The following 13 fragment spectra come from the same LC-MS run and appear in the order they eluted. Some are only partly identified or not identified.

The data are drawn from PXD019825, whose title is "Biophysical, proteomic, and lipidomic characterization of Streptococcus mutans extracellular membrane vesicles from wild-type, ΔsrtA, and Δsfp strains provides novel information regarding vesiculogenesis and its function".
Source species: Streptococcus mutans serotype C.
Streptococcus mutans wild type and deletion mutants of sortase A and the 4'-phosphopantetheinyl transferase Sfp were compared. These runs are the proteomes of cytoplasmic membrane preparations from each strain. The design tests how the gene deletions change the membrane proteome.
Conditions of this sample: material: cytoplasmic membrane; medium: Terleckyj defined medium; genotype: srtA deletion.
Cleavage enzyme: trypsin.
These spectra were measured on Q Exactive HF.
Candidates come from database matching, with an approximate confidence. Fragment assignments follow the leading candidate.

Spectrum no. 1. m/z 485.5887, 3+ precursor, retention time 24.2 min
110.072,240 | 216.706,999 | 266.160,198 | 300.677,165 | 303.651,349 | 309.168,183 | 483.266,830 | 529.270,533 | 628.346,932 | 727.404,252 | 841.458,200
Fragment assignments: 483.266: y5 | 529.270: b5 | 628.346: b6 +V | 727.404: b7 +V | 841.458: b8 +N | 266.160: y2-H2O | 110.072: imm(H)
Top candidate: ASDRVVVNMGAAHK
Assignment confidence: 90%
Order taken from the database: A1-V5, G10-K14

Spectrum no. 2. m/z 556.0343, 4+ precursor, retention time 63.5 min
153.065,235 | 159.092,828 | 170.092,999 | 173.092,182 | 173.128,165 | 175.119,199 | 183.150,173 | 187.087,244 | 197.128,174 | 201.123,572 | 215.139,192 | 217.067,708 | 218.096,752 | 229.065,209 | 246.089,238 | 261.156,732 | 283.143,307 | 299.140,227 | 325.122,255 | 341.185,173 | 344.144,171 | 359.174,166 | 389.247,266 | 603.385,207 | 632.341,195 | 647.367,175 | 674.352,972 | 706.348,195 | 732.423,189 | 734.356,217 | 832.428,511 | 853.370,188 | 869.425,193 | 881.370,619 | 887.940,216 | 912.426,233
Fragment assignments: 261.156: y2 +NK | 389.247: y3 +K | 603.385: y5 +TI | 732.423: y6 +E | 832.428: y14++ | 246.089: b2 +NM | 359.174: b3 +L | 887.940: y15-NH3++ | 229.065: b2-NH3 | 218.096: a2
Top candidate: NMLAQDDSLKIEMETIKNK
Assignment confidence: 90%
Order taken from the database: N1-M2, A4-Q5, D6-M13, T15-I16, N18-K19

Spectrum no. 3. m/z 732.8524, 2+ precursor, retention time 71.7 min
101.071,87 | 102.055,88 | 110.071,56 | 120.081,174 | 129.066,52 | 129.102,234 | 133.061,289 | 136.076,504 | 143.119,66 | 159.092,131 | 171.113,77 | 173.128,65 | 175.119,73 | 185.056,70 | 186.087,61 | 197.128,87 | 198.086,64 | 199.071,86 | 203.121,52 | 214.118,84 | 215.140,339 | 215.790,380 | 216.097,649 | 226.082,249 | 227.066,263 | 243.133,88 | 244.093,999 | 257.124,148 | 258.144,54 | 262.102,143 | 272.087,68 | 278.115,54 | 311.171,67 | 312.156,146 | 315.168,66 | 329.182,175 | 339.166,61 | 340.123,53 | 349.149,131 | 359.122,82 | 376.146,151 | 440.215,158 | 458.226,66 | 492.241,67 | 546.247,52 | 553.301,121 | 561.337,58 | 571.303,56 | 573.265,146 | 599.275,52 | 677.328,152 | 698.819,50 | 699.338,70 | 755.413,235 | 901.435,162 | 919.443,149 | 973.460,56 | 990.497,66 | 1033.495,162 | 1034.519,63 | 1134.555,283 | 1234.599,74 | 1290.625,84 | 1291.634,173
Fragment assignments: 133.061: y1 +N | 262.102: y2 +E | 376.146: y3 +N | 546.247: y5 +AV | 243.133: b2 +EI | 458.226: b4 +SQ | 571.303: b5 +L | 919.443: b8 +YNA | 990.497: b9 +A | 244.093: y2-H2O | 359.122: y3-NH3 | 599.275: y6-H2O | 312.156: b3-H2O | 440.215: b4-H2O | 553.301: b5-H2O | 901.435: b8-H2O | 973.460: b9-NH3 | 102.055: a1 | 215.140: a2 | 143.119: internal AV-CO | 171.113: internal AV | 186.087: internal NA | 198.086: internal SQ-H2O | 214.118: internal VN | 216.097: internal SQ | 257.124: internal NAA | 278.115: internal YN | 311.171: internal ISQ-H2O | 329.182: internal ISQ | 349.149: internal YNA | 492.241: internal SQLY | 101.071: imm(Q) | 136.076: imm(Y)
Top candidate: EISQLYNAAVNEN
Assignment confidence: 99%
Order taken from the database: E1-I2, S3-Q4, Y6-A8

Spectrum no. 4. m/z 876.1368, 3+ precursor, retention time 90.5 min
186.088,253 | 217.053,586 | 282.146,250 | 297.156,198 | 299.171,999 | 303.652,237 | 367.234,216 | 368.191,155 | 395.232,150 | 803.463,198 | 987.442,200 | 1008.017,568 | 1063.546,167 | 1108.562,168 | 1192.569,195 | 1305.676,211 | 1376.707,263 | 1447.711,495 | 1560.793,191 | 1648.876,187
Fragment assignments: 803.463: y7 | 1063.546: y9 +EM | 1305.676: y11 +LE | 1376.707: y12 +A | 1008.017: y20++ | 186.088: b2 +QG | 299.171: b3 +I | 282.146: b3-NH3 | 395.232: b4-NH3 | 297.156: internal PAGA | 368.191: internal PAGAA
Top candidate: QGIIAEPAGAASIAALEEMKDDIKGK
Assignment confidence: 90%
Order taken from the database: Q1-G2, I4-E6, P7-A14, L16-E17, E18-M19, K20-K26

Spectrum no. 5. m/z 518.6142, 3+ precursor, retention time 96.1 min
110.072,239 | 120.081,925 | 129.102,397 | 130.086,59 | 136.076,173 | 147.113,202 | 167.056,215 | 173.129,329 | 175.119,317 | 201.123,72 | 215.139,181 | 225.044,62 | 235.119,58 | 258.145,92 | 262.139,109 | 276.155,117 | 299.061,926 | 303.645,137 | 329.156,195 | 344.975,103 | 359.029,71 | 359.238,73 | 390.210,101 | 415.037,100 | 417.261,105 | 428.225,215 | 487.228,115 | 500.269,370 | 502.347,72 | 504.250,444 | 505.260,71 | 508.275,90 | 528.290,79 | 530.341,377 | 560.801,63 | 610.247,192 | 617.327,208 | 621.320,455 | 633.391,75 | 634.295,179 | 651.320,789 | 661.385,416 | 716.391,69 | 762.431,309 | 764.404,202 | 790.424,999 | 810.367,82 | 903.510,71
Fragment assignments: 175.119: y1 +R | 390.210: y3 +TN | 504.250: y4 +N | 651.320: y5 +F | 764.404: y6 +I | 417.261: b3 +RLF | 530.341: b4 +L | 661.385: b5 +M | 790.424: b6 +E | 903.510: b7 +I | 487.228: y4-NH3 | 634.295: y5-NH3 | 502.347: a4 | 633.391: a5 | 762.431: a6 | 120.081: imm(F)
Top candidate: RLFLMEIFNTNR
Assignment confidence: 99%
Order taken from the database: R1-F3, T10-N11

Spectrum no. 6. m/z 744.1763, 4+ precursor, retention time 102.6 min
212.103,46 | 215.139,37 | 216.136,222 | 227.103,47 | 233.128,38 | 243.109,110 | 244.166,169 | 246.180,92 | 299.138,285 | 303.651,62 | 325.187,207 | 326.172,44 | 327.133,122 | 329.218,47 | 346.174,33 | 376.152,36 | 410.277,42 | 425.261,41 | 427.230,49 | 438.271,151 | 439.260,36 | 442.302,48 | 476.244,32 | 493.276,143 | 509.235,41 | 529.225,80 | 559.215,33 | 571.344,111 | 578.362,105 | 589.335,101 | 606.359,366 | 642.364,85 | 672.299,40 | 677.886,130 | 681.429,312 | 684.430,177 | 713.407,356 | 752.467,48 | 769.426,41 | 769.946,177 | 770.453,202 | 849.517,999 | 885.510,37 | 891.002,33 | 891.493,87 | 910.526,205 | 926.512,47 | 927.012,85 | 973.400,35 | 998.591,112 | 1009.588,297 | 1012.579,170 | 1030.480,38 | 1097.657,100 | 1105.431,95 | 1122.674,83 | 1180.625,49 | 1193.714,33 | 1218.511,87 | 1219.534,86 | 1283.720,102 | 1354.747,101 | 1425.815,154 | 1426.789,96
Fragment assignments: 246.180: y2 +VK | 885.510: y8 | 998.591: y9 +I | 1097.657: y10 +V | 1283.720: y12 +GE | 642.364: y12++ | 1354.747: y13 +A | 677.886: y13++ | 1425.815: y14 +A | 713.407: y14++ | 769.946: y15++ +I | 891.002: y17++ +NQ | 926.512: y18++ +A | 216.136: b2 +SK | 329.218: b3 +I | 442.302: b4 +I | 571.344: b5 +E | 684.430: b6 +L | 910.526: b8 +PE | 1009.588: b9 +V | 1122.674: b10 +L | 1193.714: b11 +A | 326.172: internal PEV | 427.230: internal LANQ | 770.453: y15++ M+1 | 927.012: y18++ M+1
Top candidate: SKIIELPEVLANQIAAGEVIERPASVVK
Assignment confidence: 90%
Order taken from the database: S1-K2, P7-E8, N12-Q13, G17-E18, E21-V26, V27-K28
Probably mixed in: YYYSIDGENIYPAPNLLPK, charge 3, m/z 744.04; its peaks: 244.166: y2 | 327.133: b2 | 681.429: y6 | 752.467: y7 | 849.517: y8 | 1012.579: y9

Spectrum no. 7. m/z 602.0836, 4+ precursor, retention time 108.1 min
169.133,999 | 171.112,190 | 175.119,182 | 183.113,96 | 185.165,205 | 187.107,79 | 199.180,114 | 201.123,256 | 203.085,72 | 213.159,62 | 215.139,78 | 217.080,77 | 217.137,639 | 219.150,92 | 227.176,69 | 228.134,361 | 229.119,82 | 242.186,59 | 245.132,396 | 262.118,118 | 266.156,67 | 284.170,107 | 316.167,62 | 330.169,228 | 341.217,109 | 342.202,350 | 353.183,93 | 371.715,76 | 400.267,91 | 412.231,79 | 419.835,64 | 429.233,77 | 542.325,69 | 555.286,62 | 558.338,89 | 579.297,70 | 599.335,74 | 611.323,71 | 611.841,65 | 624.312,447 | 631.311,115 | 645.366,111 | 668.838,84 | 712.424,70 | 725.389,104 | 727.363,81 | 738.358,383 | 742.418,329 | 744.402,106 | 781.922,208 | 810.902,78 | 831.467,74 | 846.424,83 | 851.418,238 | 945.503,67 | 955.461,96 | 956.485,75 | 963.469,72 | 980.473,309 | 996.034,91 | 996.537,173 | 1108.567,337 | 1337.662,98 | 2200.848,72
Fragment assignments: 284.170: y2 +HK | 412.231: y3 +Q | 624.312: y5 +PD | 738.358: y6 +N | 851.418: y7 +I | 980.473: y8 +E | 1108.567: y9 +K | 611.323: y10++ +I | 668.838: y11++ +D | 725.389: y12++ +L | 781.922: y13++ +L | 831.467: y14++ +V | 945.503: y16++ +DL | 996.034: y17++ +T | 245.132: b2 +LM | 316.167: b3 +A | 631.311: b6 +VTD | 744.402: b7 +L | 963.469: y8-NH3 | 217.137: a2 | 342.202: internal LLD | 429.233: internal VTDL | 996.537: y17++ M+1
Top candidate: LMAVTDLVLLDIKEINPDQHK
Assignment confidence: 99%
Order taken from the database: L1-M2, P17-D18, H20-K21

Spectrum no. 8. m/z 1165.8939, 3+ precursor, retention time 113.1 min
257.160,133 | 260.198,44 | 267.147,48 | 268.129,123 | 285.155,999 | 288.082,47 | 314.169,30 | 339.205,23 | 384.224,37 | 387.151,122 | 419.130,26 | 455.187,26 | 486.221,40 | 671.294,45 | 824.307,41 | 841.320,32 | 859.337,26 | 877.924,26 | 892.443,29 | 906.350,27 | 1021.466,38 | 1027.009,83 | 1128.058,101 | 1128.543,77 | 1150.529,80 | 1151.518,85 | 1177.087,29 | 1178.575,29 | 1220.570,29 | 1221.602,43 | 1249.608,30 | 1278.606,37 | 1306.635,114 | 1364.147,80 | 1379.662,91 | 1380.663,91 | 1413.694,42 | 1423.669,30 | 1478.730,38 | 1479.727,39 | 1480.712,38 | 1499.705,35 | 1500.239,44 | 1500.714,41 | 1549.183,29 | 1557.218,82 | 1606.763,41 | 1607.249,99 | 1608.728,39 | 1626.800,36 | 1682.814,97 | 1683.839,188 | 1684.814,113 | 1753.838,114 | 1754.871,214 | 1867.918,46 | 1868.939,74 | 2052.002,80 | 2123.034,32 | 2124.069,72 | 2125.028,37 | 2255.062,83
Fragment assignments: 260.198: y2 +LK | 892.443: y7 | 1021.466: y8 +E | 1150.529: y9 +E | 1278.606: y10 +K | 1379.662: y11 +T | 1478.730: y12 +V | 1682.814: y14 +GF | 1753.838: y15 +A | 2052.002: y18 +GQI | 2123.034: y19 +A | 1177.087: y21++ +VM | 285.155: b3 +NAV | 384.224: b4 +V | 671.294: b7 +DGD | 267.147: b3-H2O | 268.129: b3-NH3 | 257.160: a3 | 288.082: internal DGD | 314.169: internal VVD | 387.151: internal VDGD | 1380.663: y11 M+1 | 1479.727: y12 M+1
Top candidate: NAVVDGDVDNGSVMAGQIAGFVTKEETC[+57.0215]EEILK
Assignment confidence: 90%
Order taken from the database: N1-V3, D5-D7, V8-S12, V13-M14, G16-I18, G20-F21, T27-I31, L32-K33

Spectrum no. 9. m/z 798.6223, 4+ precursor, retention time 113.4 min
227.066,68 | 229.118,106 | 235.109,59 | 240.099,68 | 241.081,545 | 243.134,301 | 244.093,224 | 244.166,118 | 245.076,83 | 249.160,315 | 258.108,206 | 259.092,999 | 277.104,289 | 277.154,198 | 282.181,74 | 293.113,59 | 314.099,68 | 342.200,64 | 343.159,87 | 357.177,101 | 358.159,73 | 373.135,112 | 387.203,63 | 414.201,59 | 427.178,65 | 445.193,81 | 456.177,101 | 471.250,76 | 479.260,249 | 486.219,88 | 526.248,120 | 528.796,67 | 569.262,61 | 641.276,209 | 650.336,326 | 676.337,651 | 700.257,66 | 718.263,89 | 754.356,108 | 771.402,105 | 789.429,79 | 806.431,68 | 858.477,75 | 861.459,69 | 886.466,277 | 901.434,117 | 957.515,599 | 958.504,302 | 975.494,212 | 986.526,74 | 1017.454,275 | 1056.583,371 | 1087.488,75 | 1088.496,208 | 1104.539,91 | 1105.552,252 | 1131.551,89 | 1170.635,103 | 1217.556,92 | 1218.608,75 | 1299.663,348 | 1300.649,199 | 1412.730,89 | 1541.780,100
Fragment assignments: 277.104: y2 +EE | 676.337: b5 | 387.203: b6++ +P | 886.466: b7 +L | 957.515: b8 +A | 479.260: b8++ | 1056.583: b9 +V | 528.796: b9++ | 1170.635: b10 +N | 1299.663: b11 +E | 650.336: b11++ | 1412.730: b12 +I | 1541.780: b13 +E | 771.402: b13++ | 259.092: y2-H2O | 358.159: y3-H2O | 858.477: a7 | 227.066: internal ED-H2O | 229.118: internal EV | 240.099: internal EQ-H2O | 243.134: internal LE | 244.093: internal NE | 245.076: internal ED | 258.108: internal EQ | 282.181: internal PLA | 342.200: internal IEV | 343.159: internal VNE | 357.177: internal NLE | 373.135: internal QED | 414.201: internal AVNE | 445.193: internal IEDS | 486.219: internal NEIE
Top candidate: YRNLEPLAVNEIEVIEDSEEQEDTVEE
Assignment confidence: 90%
Order taken from the database: Y1-E5, V14-V25

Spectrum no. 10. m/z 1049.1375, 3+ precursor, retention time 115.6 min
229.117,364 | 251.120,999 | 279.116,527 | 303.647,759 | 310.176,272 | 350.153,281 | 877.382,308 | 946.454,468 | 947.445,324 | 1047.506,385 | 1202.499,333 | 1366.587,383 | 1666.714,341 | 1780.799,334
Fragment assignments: 310.176: y2 +YK | 946.454: y8 | 1047.506: y9 +T | 1366.587: y12 +GM[+15.9949]D | 279.116: b2 +MF | 350.153: b3 +A | 877.382: b8 | 251.120: a2 | 229.117: internal DI
Top candidate: MFASDPDIFVLDEPTTGM[+15.9949]DTGTTETFYK
Assignment confidence: 90%
Order taken from the database: M1-F2, S4-I8, F9-T16, G17-D19, G21-F26, Y27-K28

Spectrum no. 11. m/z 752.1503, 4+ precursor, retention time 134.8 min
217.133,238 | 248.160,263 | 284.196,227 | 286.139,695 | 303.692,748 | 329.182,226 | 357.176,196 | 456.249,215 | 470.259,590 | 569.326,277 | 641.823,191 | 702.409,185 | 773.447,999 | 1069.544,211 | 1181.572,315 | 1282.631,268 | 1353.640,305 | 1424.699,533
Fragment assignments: 248.160: y2 +TK | 1181.572: y10 | 1282.631: y11 +T | 641.823: y11++ | 1424.699: y13 +AA | 286.139: b3 +GDI | 470.259: b5 +IA | 569.326: b6 +V | 284.196: internal IAV
Top candidate: GDIIAVLPFGNSVAQVAATGQNIKDMFTK
Assignment confidence: 60%

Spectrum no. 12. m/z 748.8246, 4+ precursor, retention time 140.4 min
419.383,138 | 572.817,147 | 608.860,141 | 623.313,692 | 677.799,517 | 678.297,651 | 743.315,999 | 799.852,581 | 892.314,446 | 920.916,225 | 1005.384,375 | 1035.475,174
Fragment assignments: 677.799: y12++ | 743.315: y13++ +M | 799.852: y14++ +L | 920.916: y16++ +NQ | 892.314: b8 | 1005.384: b9 +I | 1035.475: y9-NH3 | 678.297: y12++ M+1
Top candidate: DPFGNMDDIFNQLMGNMGGYNSENRR
Assignment confidence: 60%

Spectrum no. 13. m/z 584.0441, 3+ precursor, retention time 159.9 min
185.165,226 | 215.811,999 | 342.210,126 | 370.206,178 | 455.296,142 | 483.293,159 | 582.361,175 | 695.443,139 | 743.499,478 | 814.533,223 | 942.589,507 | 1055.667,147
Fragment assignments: 743.499: y7 | 814.533: y8 +A | 942.589: y10 +GA | 1055.667: y11 +I | 582.361: b7 | 695.443: b8 +L | 185.165: a2
Top candidate: VIGAGALLIGAAGLLSLIK
Assignment confidence: 90%
Order taken from the database: V1-L7, G10-A11, G13-K19